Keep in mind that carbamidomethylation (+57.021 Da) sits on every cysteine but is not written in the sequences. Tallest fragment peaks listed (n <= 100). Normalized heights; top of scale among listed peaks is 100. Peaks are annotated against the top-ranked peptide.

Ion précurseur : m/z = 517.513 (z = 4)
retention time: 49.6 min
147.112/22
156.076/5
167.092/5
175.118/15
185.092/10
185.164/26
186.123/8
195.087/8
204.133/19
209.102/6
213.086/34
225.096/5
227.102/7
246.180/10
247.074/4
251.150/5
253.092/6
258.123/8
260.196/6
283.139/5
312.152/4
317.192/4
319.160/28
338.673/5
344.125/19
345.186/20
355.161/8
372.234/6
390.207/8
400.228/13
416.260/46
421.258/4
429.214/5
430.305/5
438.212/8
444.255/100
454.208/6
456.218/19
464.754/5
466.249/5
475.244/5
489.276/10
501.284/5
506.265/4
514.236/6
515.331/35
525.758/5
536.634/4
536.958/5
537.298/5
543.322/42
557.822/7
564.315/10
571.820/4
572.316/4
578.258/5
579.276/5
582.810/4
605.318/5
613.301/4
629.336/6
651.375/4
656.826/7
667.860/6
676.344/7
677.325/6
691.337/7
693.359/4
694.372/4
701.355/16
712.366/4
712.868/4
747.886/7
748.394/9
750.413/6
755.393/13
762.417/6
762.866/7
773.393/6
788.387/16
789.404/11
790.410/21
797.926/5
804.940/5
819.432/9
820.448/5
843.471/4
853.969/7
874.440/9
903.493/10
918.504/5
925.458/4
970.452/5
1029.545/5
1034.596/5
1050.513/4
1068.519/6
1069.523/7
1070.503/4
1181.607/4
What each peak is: {"y1": 147.112, "y2": 204.133, "y3": 319.160, "y4": 456.218, "y7": 773.393, "y8": 874.440, "y10": 1068.519, "y11": 1181.607, "y12++": 656.826, "y14++": 762.866, "b3": 345.186, "b4": 444.255, "b5": 543.322, "y2-H2O": 186.123, "y8-NH3++": 429.214, "y10-H2O": 1050.513, "y10-H2O++": 525.758, "a3": 317.192, "a4": 416.260, "a5": 515.331, "int(VPD)": 312.152, "int(PDM)": 344.125, "y10 iso1": 1069.523}
Match: RSTVVPDMIGHTFAVHN(+0.98)GK, probability 99%
Molecular formula: C90H143N27O27S
Bond coverage: 12 of 18
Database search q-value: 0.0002
Protein: Small ribosomal subunit protein uS19 (rpsS, A0A0K2G9L0)
Residues: 37-55
Organism: Nitrospira moscoviensis
Measured neutral mass: 2066.023 Da

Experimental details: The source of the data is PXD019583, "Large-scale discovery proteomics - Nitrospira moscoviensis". Origin (species): Nitrospira moscoviensis. Recorded for this sample: run type: fraction series; strain: M-1; genome: NZ_CP011801.1; material: cells; medium: NOB mineral salts medium with nitrite; setting: membrane bioreactor, steady state; extract: soluble protein fraction, high pH reversed-phase fractionated; fraction: high pH fraction 6. Digestion: trypsin. Recorded on Q Exactive.